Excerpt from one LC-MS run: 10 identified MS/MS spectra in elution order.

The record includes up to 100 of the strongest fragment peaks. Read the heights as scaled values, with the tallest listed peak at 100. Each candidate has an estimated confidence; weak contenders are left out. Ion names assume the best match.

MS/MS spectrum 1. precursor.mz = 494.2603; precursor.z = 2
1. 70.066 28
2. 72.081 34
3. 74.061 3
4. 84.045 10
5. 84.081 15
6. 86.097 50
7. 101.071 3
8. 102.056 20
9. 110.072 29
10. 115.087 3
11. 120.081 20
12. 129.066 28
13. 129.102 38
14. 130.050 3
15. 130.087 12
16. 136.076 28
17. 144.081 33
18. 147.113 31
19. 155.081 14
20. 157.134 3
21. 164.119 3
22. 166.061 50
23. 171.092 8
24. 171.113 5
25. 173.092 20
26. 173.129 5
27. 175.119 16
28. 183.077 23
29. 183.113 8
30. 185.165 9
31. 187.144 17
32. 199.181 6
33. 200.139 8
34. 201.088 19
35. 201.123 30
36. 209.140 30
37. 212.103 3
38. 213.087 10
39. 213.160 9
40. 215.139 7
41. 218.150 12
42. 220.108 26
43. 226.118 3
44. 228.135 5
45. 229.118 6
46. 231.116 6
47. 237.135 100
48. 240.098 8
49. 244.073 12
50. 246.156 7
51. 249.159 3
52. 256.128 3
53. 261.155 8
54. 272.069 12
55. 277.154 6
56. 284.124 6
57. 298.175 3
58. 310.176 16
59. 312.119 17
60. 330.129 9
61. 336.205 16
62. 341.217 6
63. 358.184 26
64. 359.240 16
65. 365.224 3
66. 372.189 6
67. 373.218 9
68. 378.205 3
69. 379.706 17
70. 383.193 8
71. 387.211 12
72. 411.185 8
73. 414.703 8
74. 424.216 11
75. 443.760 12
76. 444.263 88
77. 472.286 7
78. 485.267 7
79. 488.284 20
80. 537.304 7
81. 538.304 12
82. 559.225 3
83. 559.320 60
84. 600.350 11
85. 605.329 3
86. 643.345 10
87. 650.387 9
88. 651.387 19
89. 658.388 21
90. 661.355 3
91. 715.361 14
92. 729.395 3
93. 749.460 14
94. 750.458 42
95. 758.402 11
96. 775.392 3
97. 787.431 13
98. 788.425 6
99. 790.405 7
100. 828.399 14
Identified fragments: y1 +R at 175.119 | y2 +A at 246.156 | y3 +L at 359.240 | y4 +E at 488.284 | y5 +A at 559.320 | y6 +V at 658.388 | y7 +E at 787.431 | b2 +EA at 201.088 | b3 +E at 330.129 | b2-H2O at 183.077 | b3-H2O at 312.119 | b4-H2O at 411.185 | a1 at 102.056 | a2 at 173.092 | immonium V at 72.081 | immonium E-H2O at 84.045 | immonium L/I at 86.097
Peptide: EAEVAELAR
Posterior probability: 99%
Alternatives: n/a
Likely interfering peptide: VHVILNYK, 2+, precursor 493.30. Ions: y1 at 147.113 | b2 at 237.135 | y2 at 310.176 | b3 at 336.205 | y3 at 424.216 | y4 at 537.304 | y5 at 650.387 | y6 at 749.460

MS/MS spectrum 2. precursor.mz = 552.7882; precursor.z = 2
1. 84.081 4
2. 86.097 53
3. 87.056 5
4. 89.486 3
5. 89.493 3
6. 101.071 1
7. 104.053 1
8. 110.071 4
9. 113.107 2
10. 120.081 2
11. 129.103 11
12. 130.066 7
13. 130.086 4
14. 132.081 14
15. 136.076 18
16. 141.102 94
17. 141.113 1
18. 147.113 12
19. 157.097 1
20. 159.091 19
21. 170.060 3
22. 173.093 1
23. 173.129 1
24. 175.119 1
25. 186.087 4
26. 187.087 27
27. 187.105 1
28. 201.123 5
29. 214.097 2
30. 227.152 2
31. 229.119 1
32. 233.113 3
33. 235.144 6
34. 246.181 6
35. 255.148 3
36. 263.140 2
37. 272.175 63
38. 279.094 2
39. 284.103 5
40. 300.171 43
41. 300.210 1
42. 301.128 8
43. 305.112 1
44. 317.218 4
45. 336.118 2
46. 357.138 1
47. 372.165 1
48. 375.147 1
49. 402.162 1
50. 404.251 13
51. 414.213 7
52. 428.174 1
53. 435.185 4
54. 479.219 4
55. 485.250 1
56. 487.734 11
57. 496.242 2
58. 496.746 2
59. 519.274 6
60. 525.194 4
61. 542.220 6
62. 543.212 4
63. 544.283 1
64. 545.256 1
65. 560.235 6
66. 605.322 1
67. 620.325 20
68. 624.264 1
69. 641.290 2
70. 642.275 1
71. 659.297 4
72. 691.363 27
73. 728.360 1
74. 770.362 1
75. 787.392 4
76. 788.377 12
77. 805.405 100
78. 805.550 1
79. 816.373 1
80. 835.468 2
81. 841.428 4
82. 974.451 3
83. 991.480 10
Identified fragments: y1 +K at 147.113 | y2 +V at 246.181 | y3 +A at 317.218 | y4 +S at 404.251 | y5 +D at 519.274 | y6 +T at 620.325 | y7 +A at 691.363 | y8 +N at 805.405 | y9 +W at 991.480 | y9²⁺ at 496.242 | b2 +LW at 300.171 | b3 +N at 414.213 | b4 +A at 485.250 | y1-H2O at 129.103 | y1-NH3 at 130.086 | y8-H2O at 787.392 | y8-NH3 at 788.377 | y9-NH3 at 974.451 | y9-NH3²⁺ at 487.734 | a2 at 272.175 | AT internal at 173.093 | NA internal at 186.087 | WN internal at 301.128 | WNA internal at 372.165 | NATD internal at 402.162 | immonium K-NH3 at 84.081 | immonium L/I at 86.097 | immonium N at 87.056 | immonium W at 159.091 | y9²⁺+i at 496.746
Peptide: LWNATDSAVK
Posterior probability: 99%
Alternatives: n/a

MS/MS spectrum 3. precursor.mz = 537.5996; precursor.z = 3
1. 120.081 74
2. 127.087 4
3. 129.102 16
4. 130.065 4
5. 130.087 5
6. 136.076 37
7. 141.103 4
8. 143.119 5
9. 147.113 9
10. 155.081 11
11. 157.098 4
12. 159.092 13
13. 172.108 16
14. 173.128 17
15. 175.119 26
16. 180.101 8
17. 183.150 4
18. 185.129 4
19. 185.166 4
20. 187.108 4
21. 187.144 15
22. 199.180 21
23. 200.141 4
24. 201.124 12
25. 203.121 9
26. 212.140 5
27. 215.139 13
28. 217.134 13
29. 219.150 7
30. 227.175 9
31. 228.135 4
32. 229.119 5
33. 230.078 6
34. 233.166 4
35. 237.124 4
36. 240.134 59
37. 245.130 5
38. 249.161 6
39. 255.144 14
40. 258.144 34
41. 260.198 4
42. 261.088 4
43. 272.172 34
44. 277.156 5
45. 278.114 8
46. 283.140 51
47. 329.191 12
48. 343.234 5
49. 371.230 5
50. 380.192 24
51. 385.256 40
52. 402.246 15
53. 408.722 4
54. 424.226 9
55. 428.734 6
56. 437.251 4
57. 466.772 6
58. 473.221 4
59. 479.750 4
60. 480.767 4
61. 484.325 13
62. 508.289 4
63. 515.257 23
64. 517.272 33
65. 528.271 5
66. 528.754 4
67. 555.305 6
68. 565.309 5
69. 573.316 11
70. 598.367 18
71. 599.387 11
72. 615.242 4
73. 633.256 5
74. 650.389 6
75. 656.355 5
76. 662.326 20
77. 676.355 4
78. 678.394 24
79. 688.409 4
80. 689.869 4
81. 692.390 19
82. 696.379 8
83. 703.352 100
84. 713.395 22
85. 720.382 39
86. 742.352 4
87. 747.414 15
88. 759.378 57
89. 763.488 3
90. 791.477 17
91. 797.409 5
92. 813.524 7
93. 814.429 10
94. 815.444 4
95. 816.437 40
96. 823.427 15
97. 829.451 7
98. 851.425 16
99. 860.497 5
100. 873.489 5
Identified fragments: y1 +R at 175.119 | y2 +P at 272.172 | y3 +L at 385.256 | y4 +V at 484.325 | y5 +N at 598.367 | y6 +D at 713.395 | b2 +VG at 157.098 | b3 +T at 258.144 | y2-NH3 at 255.144 | y7-NH3 at 797.409 | b3-H2O at 240.134 | b6-NH3 at 633.256 | a2 at 129.102 | immonium F at 120.081 | immonium Y at 136.076
Peptide: VGTYDNFTDNVLPR
Posterior probability: 99%
Alternatives: n/a

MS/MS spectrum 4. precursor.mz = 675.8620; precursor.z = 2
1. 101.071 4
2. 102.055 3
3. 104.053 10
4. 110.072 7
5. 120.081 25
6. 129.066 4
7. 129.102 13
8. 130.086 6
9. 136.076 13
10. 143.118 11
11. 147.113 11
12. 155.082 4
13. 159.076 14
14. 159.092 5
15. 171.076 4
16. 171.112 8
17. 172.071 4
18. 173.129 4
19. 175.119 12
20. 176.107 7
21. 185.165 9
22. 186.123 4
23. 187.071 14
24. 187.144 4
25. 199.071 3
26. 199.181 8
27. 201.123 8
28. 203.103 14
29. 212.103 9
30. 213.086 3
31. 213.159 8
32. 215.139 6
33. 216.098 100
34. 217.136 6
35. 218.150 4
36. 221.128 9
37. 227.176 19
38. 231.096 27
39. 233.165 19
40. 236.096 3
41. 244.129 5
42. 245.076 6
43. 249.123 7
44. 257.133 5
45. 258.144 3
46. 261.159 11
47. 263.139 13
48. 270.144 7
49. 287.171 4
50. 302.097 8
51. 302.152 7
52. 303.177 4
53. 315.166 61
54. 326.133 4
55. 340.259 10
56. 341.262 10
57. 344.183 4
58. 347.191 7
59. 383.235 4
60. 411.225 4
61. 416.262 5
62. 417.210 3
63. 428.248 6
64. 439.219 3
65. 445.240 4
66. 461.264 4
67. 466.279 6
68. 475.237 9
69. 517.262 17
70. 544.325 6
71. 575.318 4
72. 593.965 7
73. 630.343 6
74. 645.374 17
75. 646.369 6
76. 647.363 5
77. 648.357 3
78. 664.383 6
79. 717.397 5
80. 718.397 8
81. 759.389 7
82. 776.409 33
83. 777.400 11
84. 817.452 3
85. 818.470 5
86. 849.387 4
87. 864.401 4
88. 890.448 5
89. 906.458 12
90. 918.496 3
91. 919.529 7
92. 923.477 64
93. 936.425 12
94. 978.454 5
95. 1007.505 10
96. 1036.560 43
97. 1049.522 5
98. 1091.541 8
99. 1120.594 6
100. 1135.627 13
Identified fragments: y1 +R at 175.119 | y2 +Q at 303.177 | y3 +L at 416.262 | y4 +Q at 544.325 | y5 +T at 645.374 | y6 +M at 776.409 | y7 +F at 923.477 | y8 +L at 1036.560 | y9 +V at 1135.627 | b2 +TN at 216.098 | b3 +V at 315.166 | b4 +L at 428.248 | b5 +F at 575.318 | y6-NH3 at 759.389 | y7-NH3 at 906.458 | b2-NH3 at 199.071 | b4-NH3 at 411.225 | a3 at 287.171 | VL-CO internal at 185.165 | VL internal at 213.159 | LF-CO internal at 233.165 | LF internal at 261.159 | immonium Q at 101.071 | immonium M at 104.053 | immonium F at 120.081
Peptide: TNVLFMTQLQR
Posterior probability: 99%
Alternatives: n/a

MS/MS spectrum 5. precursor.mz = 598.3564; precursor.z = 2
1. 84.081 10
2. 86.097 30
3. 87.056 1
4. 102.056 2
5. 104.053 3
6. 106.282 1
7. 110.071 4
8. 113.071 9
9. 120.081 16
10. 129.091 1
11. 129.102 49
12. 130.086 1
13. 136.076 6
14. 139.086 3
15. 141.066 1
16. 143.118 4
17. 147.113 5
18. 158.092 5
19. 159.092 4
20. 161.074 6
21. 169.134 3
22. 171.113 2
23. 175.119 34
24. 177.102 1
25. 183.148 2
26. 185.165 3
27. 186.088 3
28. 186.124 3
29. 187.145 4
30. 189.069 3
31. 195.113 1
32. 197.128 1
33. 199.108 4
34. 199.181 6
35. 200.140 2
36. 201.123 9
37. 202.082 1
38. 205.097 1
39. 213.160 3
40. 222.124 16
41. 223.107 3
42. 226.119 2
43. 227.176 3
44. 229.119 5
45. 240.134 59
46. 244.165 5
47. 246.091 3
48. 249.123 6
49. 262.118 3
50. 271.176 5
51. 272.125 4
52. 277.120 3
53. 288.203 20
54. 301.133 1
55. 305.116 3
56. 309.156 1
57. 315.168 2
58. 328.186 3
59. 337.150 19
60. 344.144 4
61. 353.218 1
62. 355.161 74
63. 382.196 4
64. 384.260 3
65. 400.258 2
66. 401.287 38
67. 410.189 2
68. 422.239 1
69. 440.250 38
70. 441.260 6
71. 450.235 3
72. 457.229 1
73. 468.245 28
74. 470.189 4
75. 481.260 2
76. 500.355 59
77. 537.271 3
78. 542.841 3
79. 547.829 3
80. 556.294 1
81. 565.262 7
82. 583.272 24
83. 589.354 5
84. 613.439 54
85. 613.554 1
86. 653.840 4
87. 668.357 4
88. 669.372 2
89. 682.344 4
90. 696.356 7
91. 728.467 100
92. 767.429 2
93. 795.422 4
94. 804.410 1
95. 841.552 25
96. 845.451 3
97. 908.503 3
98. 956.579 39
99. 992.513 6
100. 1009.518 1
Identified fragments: y1 +R at 175.119 | y2 +I at 288.203 | y3 +I at 401.287 | y4 +V at 500.355 | y5 +I at 613.439 | y6 +D at 728.467 | y7 +I at 841.552 | y8 +D at 956.579 | y9²⁺ +K at 542.841 | b2 +(-17.03)-QK at 240.134 | b3 +D at 355.161 | b4 +I at 468.245 | b5 +D at 583.272 | b6 +I at 696.356 | b7 +V at 795.422 | b8 +I at 908.503 | y1-NH3 at 158.092 | y2-NH3 at 271.176 | y3-NH3 at 384.260 | b2-H2O at 222.124 | b2-NH3 at 223.107 | b3-H2O at 337.150 | b4-H2O at 450.235 | b5-H2O at 565.262 | a4 at 440.250 | a6 at 668.357 | a7 at 767.429 | p-H2O²⁺ at 589.354 | IV-CO internal at 185.165 | II-CO internal at 199.181 | DI-CO internal at 201.123 | IV internal at 213.160 | II internal at 227.176 | DI internal at 229.119 | DIV internal at 328.186 | DID internal at 344.144 | DIDI internal at 457.229 | immonium K-NH3 at 84.081 | immonium L/I at 86.097
Peptide: (-17.03)-QKDIDIVIIR
Posterior probability: 99%
Alternatives: n/a

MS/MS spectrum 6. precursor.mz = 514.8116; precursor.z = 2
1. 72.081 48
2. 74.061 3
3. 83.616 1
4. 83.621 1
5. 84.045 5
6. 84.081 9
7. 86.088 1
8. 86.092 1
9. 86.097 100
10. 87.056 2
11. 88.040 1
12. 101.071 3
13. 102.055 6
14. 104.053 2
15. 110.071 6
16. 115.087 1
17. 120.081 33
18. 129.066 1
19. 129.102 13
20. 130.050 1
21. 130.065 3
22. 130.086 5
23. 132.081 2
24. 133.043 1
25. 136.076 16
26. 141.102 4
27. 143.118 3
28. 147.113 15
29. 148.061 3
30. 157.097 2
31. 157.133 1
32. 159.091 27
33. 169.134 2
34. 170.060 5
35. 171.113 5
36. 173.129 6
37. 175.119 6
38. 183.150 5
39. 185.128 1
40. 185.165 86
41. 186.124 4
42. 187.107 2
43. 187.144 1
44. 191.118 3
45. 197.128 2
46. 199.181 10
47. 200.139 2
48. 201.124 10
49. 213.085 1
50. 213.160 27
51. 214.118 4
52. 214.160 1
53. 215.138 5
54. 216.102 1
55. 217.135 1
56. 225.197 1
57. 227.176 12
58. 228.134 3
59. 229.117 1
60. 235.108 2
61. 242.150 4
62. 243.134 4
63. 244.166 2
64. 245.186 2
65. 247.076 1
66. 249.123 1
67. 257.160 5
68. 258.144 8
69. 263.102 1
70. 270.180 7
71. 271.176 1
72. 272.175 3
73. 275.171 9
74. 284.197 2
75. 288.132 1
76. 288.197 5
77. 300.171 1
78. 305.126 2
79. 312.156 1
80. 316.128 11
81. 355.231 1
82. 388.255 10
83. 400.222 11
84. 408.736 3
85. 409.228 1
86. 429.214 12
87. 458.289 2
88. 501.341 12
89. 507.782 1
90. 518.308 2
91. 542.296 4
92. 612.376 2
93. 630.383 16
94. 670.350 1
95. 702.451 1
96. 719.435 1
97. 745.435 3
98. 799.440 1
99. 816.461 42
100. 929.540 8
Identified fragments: y1 +K at 147.113 | y2 +Q at 275.171 | y3 +L at 388.255 | y4 +L at 501.341 | y5 +E at 630.383 | y6 +W at 816.461 | y6²⁺ at 408.736 | y7 +L at 929.540 | b2 +VL at 213.160 | y1-H2O at 129.102 | y1-NH3 at 130.086 | y2-H2O at 257.160 | y2-NH3 at 258.144 | y5-H2O at 612.376 | y6-NH3 at 799.440 | y6-NH3²⁺ at 400.222 | a2 at 185.165 | LL-CO internal at 199.181 | EL-CO internal at 215.138 | LL internal at 227.176 | LQ internal at 242.150 | EL internal at 243.134 | LW-CO internal at 272.175 | WE-CO internal at 288.132 | LW internal at 300.171 | WE internal at 316.128 | LLQ internal at 355.231 | LWE internal at 429.214 | LWEL internal at 542.296 | immonium V at 72.081 | immonium E-H2O at 84.045 | immonium K-NH3 at 84.081 | immonium L/I at 86.097 | immonium Q at 101.071 | immonium E at 102.055 | immonium W at 159.091
Peptide: VLWELLQK
Posterior probability: 99%
Alternatives: n/a

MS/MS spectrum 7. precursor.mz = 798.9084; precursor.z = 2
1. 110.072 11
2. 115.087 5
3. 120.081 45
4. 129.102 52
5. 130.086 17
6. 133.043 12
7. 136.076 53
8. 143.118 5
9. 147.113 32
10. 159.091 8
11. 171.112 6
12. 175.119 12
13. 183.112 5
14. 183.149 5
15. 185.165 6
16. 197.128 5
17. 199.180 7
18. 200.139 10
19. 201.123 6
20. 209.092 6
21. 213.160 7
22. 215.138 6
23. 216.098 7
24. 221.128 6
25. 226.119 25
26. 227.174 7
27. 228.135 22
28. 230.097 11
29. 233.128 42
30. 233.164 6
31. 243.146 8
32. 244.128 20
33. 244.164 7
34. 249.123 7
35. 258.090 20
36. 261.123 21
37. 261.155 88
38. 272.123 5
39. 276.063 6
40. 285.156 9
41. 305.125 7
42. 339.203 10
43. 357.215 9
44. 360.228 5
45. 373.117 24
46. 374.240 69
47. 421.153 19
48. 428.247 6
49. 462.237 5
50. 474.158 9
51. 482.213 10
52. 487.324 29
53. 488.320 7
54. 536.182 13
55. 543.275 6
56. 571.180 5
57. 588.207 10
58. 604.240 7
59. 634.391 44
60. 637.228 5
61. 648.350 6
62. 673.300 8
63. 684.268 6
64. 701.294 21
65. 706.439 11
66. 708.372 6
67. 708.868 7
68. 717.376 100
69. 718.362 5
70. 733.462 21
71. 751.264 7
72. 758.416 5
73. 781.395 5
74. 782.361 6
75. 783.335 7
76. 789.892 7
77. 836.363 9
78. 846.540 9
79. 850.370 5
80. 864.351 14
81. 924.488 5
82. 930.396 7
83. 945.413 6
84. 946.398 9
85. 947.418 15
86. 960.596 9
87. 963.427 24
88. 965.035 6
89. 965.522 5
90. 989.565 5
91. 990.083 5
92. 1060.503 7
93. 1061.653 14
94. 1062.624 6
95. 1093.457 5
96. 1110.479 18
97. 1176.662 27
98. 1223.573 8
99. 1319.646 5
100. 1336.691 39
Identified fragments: y1 +K at 147.113 | y2 +N at 261.155 | y3 +L at 374.240 | y4 +I at 487.324 | y5 +F at 634.391 | y6 +V at 733.462 | y7 +L at 846.540 | y8 +N at 960.596 | y10 +DT at 1176.662 | y11 +C(+57.02) at 1336.691 | y12²⁺ +P at 717.376 | b2 +YP at 261.123 | b3 +C(+57.02) at 421.153 | b4 +D at 536.182 | b5 +T at 637.228 | b6 +N at 751.264 | b7 +L at 864.351 | b8 +V at 963.427 | b9 +F at 1110.479 | b10 +I at 1223.573 | y1-H2O at 129.102 | y1-NH3 at 130.086 | y2-H2O at 243.146 | y2-NH3 at 244.128 | y3-NH3 at 357.215 | y12-H2O²⁺ at 708.372 | y12-NH3²⁺ at 708.868 | b8-H2O at 945.413 | b8-NH3 at 946.398 | b9-NH3 at 1093.457 | b11-NH3 at 1319.646 | a2 at 233.128 | a7 at 836.363 | LV-CO internal at 185.165 | IL-CO internal at 199.180 | NL-CO internal at 200.139 | LV internal at 213.160 | TN internal at 216.098 | IL internal at 227.174 | NL internal at 228.135 | PC(+57.02)-CO internal at 230.097 | PC(+57.02) internal at 258.090 | C(+57.02)D internal at 276.063 | LVF internal at 360.228 | PC(+57.02)D internal at 373.117 | TNLV internal at 428.247 | PC(+57.02)DTN internal at 588.207 | PC(+57.02)DTNL internal at 701.294 | immonium F at 120.081 | immonium C(cam) at 133.043 | immonium Y at 136.076
Peptide: YPC(+57.02)DTNLVFILNK
Posterior probability: 99%
Alternatives: n/a

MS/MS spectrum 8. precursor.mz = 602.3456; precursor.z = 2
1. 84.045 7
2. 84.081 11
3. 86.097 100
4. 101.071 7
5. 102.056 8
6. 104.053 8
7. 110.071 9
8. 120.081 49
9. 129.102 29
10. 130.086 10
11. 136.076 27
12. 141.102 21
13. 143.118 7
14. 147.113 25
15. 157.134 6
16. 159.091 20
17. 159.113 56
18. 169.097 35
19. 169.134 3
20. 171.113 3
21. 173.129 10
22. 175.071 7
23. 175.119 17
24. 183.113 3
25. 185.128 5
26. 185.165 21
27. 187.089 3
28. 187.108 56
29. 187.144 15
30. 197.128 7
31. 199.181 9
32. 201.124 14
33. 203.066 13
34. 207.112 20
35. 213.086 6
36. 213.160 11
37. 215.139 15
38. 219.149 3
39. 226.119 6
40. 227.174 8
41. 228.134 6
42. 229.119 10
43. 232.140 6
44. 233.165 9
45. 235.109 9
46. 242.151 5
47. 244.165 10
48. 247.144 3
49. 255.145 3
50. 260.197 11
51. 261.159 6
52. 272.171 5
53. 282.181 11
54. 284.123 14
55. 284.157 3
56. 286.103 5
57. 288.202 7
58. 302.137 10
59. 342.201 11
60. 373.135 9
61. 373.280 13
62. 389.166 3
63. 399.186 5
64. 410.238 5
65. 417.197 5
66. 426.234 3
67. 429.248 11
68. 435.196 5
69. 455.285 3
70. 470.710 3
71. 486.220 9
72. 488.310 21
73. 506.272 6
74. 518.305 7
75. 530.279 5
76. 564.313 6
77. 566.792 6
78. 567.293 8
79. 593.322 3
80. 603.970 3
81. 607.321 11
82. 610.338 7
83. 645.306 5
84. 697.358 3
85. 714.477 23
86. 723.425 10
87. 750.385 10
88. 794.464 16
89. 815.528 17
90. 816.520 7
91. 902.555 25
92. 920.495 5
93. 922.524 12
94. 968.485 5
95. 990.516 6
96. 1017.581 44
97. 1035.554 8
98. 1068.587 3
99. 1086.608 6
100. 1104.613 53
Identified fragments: y1 +K at 147.113 | y2 +L at 260.197 | y3 +L at 373.280 | y4 +D at 488.310 | y6 +II at 714.477 | y7 +T at 815.528 | y8 +S at 902.555 | y9 +D at 1017.581 | y10 +S at 1104.613 | b2 +VS at 187.108 | b3 +D at 302.137 | b4 +S at 389.166 | y1-H2O at 129.102 | y1-NH3 at 130.086 | y10-H2O at 1086.608 | b2-H2O at 169.097 | b3-H2O at 284.123 | a2 at 159.113 | SD-CO internal at 175.071 | TI-CO internal at 187.144 | TI-H2O internal at 197.128 | II-CO internal at 199.181 | ID-CO internal at 201.124 | SD internal at 203.066 | TI internal at 215.139 | II internal at 227.174 | ID internal at 229.119 | IID internal at 342.201 | DSTI internal at 417.197 | IIDL internal at 455.285 | immonium K-NH3 at 84.081 | immonium L/I at 86.097
Peptide: VSDSTIIDLLK
Posterior probability: 99%
Alternatives: n/a

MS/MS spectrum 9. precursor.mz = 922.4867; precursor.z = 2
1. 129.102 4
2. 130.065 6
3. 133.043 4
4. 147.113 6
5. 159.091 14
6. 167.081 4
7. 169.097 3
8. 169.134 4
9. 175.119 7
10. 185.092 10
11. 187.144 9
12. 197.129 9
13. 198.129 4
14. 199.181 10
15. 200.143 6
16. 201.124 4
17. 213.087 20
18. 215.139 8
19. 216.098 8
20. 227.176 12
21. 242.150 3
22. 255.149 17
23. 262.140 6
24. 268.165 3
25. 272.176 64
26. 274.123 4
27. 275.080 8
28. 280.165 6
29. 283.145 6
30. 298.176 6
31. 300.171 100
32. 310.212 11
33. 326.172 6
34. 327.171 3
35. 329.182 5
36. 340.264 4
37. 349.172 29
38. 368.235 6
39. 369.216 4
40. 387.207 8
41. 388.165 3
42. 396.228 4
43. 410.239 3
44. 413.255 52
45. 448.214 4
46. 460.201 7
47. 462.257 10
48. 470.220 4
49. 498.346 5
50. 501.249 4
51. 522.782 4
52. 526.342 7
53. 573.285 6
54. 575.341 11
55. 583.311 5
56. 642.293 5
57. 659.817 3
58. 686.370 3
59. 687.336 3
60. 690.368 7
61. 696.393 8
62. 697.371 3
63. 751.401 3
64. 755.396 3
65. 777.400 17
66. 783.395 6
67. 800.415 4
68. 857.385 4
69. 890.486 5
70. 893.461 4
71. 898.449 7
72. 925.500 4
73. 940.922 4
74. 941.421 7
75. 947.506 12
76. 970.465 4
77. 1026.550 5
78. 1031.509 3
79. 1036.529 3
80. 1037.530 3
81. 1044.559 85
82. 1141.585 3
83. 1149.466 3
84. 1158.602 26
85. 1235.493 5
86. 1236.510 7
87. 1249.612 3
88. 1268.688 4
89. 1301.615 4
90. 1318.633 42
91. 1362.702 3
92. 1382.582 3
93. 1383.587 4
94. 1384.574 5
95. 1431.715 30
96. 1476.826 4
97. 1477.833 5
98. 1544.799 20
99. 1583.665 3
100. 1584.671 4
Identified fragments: y1 +K at 147.113 | y2 +D at 262.140 | y3 +S at 349.172 | y4 +I at 462.257 | y5 +L at 575.341 | y6 +D at 690.368 | y7 +S at 777.400 | y8 +L at 890.486 | y9 +G at 947.506 | y10 +P at 1044.559 | y10²⁺ at 522.782 | y11 +N at 1158.602 | y12 +C(+57.02) at 1318.633 | y12²⁺ at 659.817 | y13 +L at 1431.715 | y14 +L at 1544.799 | b2 +WL at 300.171 | b3 +L at 413.255 | b4 +L at 526.342 | b5 +C(+57.02) at 686.370 | b6 +N at 800.415 | y1-H2O at 129.102 | y10-H2O at 1026.550 | y11-NH3 at 1141.585 | y12-NH3 at 1301.615 | a2 at 272.176 | a4 at 498.346 | LL-CO internal at 199.181 | LS internal at 201.124 | LL internal at 227.176 | PGL internal at 268.165 | LC(+57.02) internal at 274.123 | C(+57.02)N internal at 275.080 | LLC(+57.02) internal at 387.207 | LC(+57.02)N internal at 388.165 | LLC(+57.02)N internal at 501.249 | PGLSDL internal at 583.311 | immonium C(cam) at 133.043 | immonium W at 159.091
Peptide: WLLLC(+57.02)NPGLSDLISDK
Posterior probability: 99%
Alternatives: n/a

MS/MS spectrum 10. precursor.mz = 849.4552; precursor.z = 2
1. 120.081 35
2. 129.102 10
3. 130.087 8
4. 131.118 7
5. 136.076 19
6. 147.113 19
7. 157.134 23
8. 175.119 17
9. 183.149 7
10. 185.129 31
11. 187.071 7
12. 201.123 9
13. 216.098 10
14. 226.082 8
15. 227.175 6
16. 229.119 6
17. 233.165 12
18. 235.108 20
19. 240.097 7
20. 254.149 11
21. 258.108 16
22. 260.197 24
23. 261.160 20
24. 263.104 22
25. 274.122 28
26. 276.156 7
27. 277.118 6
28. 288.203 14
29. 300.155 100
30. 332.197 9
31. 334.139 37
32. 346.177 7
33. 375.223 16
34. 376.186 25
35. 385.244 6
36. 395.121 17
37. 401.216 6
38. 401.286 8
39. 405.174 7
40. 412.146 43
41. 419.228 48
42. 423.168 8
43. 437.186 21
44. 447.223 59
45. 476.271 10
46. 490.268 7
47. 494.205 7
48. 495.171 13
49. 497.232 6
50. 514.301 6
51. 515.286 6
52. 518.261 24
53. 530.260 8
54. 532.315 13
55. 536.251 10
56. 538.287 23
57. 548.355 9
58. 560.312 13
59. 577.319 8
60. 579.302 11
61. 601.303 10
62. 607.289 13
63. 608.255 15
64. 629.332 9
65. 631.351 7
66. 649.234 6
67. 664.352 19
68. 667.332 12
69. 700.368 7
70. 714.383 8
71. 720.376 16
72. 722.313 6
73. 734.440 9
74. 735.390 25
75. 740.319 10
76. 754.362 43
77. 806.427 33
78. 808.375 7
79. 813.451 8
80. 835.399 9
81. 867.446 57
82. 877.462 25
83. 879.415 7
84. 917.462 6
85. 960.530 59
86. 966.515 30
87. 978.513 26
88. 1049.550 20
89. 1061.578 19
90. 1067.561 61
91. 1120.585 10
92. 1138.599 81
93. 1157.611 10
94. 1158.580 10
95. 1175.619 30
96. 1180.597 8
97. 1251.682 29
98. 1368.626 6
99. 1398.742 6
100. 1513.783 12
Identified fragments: y1 +K at 147.113 | y2 +I at 260.197 | y3 +D at 375.223 | y4 +Y at 538.287 | y5 +E at 667.332 | y6 +S at 754.362 | y7 +L at 867.446 | y8 +V at 966.515 | y9 +T at 1067.561 | y10 +A at 1138.599 | y11 +L at 1251.682 | y12 +F at 1398.742 | y13 +D at 1513.783 | b2 +IA at 185.129 | b3 +D at 300.155 | b4 +F at 447.223 | b5 +L at 560.312 | b6 +A at 631.351 | y1-H2O at 129.102 | y1-NH3 at 130.087 | y9-H2O at 1049.550 | y10-H2O at 1120.585 | b7-H2O at 714.383 | b8-H2O at 813.451 | a2 at 157.134 | a4 at 419.228 | a5 at 532.315 | AD internal at 187.071 | TV internal at 201.123 | DI internal at 229.119 | FL-CO internal at 233.165 | DF-CO internal at 235.108 | FL internal at 261.160 | DF internal at 263.104 | FLA internal at 332.197 | ADF internal at 334.139 | DFL internal at 376.186 | LATV internal at 385.244 | SEYD internal at 495.171 | immonium F at 120.081 | immonium Y at 136.076
Peptide: IADFLATVLSEYDIK
Posterior probability: 99%
Alternatives: n/a

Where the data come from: Sampled organism(s): Psylliodes chrysocephalus. Experimental condition: material: whole body, adult females (pool of 4). Cleavage enzyme: trypsin. MS instrument: Q Exactive | fragmentation: HCD.